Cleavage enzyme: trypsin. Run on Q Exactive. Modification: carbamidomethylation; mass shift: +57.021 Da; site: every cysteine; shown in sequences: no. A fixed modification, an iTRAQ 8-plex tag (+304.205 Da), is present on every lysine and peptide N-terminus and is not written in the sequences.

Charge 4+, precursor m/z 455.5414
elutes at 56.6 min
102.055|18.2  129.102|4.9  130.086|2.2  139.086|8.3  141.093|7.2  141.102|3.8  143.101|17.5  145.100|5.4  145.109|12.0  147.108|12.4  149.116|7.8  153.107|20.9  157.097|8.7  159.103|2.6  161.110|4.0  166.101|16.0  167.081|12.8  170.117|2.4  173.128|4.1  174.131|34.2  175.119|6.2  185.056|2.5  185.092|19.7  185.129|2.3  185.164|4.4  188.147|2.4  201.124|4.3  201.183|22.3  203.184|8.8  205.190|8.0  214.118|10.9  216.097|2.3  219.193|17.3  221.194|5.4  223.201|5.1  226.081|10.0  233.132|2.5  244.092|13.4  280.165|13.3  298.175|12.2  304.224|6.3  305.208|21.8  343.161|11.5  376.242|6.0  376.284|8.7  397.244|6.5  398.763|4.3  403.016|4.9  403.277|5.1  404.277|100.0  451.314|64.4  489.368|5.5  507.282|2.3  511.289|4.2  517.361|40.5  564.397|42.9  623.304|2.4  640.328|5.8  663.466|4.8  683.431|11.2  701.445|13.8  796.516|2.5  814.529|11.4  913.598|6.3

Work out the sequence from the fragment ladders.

Precursor at m/z 455.5414 and 4+, hence neutral mass 1818.136 Da.

y series (read from the C-terminus; start 19.018, water plus a proton):
y1 451.314: +432.296 = K(+304.21)
y2 564.397: +113.083 = L/I
y3 663.466: +99.069 = V
Difference between MH+ and the last y ion: 1155.68 = a gap of unknown composition

From the N-terminus, the b series, with one proton (1.007) as its origin:
b1 404.277: +403.270 = V with the terminal +304.21
b2 517.361: +113.084 = L/I
b4 701.445: +184.084 = a gap, perhaps P + S
b5 814.529: +113.084 = L/I
b6 913.598: +99.069 = V

Between the cleavages of b 913.598 and y 663.466, by the precursor mass: 243.09 = a gap, perhaps D + Q, or E + N, or G + W

The steps fix VL<gap 184.084>LV<gap 243.09>VLK, where a mass stands for residues that they leave open. I and L are not distinguished.

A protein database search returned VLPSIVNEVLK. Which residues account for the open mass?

184.084: PS, 184.085 by calculation
243.09: NE, 243.086 by calculation
Its calculated mass is 1818.144 Da, and the precursor gives 1818.136.

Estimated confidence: very high, 99%
Ion assignments:
imm(E)	102.06
internal PS-CO	157.10
internal PS-H2O	167.08
internal SI-CO	173.13
internal PS	185.09
internal SI	201.12
internal VN	214.12
internal NE-CO	216.10
internal NE-H2O	226.08
internal NE	244.09
internal LPS-H2O	280.17
internal LPS	298.18
intact tag	305.21
internal VNE	343.16
a1	376.28
internal PSIV	397.24
b1	404.28
y1	451.31
a2	489.37
b2	517.36
y2	564.40
internal PSIVNE	640.33
y3	663.47
b4-H2O	683.43
b4	701.45
b5-H2O	796.52
b5	814.53
b6	913.60